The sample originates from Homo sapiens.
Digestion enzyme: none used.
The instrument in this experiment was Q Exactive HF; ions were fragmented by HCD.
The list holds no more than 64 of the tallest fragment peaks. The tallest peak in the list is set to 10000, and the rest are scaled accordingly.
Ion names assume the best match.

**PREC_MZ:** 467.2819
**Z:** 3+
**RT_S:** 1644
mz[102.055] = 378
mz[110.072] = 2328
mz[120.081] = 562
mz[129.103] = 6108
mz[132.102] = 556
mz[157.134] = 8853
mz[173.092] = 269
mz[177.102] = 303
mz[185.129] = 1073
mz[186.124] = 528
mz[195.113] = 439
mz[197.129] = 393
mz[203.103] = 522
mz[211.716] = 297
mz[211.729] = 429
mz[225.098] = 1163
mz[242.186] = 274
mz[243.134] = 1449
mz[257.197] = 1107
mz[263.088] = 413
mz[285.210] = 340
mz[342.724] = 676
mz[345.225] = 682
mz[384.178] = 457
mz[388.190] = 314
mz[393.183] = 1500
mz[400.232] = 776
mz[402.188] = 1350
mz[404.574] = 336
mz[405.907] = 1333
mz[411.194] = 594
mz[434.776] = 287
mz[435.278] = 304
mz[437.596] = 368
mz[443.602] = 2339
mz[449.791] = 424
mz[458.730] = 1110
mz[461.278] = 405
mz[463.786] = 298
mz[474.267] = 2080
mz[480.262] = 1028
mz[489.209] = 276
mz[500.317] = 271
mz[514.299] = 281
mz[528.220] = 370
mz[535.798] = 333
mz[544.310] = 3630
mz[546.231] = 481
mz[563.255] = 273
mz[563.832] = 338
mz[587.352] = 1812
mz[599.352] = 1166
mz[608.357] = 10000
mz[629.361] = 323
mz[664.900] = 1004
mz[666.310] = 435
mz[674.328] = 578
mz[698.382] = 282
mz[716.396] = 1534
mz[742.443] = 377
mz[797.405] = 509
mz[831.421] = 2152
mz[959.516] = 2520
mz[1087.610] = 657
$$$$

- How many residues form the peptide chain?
  It contains 12 residues.

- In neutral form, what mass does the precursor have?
  Taking the proton mass 1.00728 off the m/z and then multiplying by 3 gives 1398.824 Da.

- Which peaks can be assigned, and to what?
  102.055	immonium E
157.134	a2
185.129	b2
242.186	int(IK)
243.134	int(EL)
257.197	int(KK)
285.210	b5 2+
342.724	b6 2+
345.225	y3
405.907	y10 3+
443.602	y11 3+
461.278	p-H2O 3+
463.786	b8 2+
474.267	y4
480.262	y8 2+
500.317	int(KKKD)
535.798	y9-NH3 2+
544.310	y9 2+
587.352	y5
599.352	y10-H2O 2+
608.357	y10 2+
664.900	y11 2+
698.382	y6-H2O
716.396	y6
831.421	y7
959.516	y8
1087.610	y9

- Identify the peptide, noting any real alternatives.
  AIKKKDELERVA
Estimated confidence: very strong